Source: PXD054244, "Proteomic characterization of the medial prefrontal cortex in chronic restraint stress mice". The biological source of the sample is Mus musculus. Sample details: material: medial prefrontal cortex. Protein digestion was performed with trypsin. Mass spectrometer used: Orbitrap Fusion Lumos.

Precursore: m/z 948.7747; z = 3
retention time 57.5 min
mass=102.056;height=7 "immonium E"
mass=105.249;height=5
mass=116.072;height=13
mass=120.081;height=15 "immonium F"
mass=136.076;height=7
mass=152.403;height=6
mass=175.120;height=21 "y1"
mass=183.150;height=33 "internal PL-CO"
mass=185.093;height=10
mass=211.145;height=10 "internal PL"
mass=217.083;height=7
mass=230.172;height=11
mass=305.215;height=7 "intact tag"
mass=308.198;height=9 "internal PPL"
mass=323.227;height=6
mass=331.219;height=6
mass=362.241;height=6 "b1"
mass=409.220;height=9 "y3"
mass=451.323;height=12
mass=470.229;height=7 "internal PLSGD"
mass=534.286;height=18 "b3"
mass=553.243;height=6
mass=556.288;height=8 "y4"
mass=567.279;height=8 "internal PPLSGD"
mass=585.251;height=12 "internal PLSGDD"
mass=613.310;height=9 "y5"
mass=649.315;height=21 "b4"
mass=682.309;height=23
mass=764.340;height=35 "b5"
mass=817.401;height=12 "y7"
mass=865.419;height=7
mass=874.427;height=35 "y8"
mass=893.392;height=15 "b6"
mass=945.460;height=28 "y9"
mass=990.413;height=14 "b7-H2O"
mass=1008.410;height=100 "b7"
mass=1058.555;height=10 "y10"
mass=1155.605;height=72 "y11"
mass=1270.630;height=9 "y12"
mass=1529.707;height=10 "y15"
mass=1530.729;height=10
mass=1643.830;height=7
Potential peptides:
#1 (tmtpro)-GGDDDEDPPLSGDDPLAGGFGFSFR (very strong)
Modified residues: a TMTpro tag on the N-terminus
Elemental formula: C118[13C]7H179N29[15N]2O45
Theoretical neutral mass: 2843.2847 Da
Mass error: +6.2 ppm
Intensity explained: 80%
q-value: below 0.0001
Species: Mus musculus
Neutral mass: 2843.302 Da
Order taken from the database: G2-D3, P8-L10, S11-D13, G19-F20, S23-F24